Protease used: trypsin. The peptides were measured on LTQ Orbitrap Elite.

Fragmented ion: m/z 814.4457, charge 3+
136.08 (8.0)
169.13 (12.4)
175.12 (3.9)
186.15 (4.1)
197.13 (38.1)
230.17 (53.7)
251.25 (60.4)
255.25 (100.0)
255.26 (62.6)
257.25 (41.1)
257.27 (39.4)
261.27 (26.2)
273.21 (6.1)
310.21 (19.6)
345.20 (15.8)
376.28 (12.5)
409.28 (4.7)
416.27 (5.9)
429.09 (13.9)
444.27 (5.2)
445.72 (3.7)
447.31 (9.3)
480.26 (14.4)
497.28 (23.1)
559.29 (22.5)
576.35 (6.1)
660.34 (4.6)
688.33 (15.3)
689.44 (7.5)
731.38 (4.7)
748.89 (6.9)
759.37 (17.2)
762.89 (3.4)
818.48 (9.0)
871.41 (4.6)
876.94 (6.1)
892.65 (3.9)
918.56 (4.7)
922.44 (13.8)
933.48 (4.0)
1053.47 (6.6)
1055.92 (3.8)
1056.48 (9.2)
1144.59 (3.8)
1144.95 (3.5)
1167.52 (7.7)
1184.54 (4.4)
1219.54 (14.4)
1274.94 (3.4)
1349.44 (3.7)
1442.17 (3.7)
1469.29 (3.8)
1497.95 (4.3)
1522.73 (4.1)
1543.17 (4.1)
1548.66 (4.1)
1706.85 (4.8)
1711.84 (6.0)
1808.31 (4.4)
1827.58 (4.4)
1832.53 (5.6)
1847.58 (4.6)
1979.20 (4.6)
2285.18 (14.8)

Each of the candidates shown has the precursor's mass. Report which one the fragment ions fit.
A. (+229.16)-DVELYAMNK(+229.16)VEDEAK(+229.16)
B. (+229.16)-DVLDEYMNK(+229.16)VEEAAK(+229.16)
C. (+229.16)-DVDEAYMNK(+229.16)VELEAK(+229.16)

Choose C, (+229.16)-DVDEAYMNK(+229.16)VELEAK(+229.16). b and y ions matched to peaks: 6 for A, 4 for B and 16 for C.

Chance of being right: 0.99
Peak labels: 136.08 [Y immonium]; 230.17 [intact tag]; 345.20 [b1]; 376.28 [y1]; 416.27 [a2]; 444.27 [b2]; 447.31 [y2]; 559.29 [b3]; 576.35 [y3]; 660.34 [a4]; 688.33 [b4]; 689.44 [y4]; 731.38 [a5]; 759.37 [b5]; 762.89 [b9^2]; 818.48 [y5]; 876.94 [b11^2]; 922.44 [b6]; 933.48 [b12^2]; 1053.47 [b7]; 1167.52 [b8]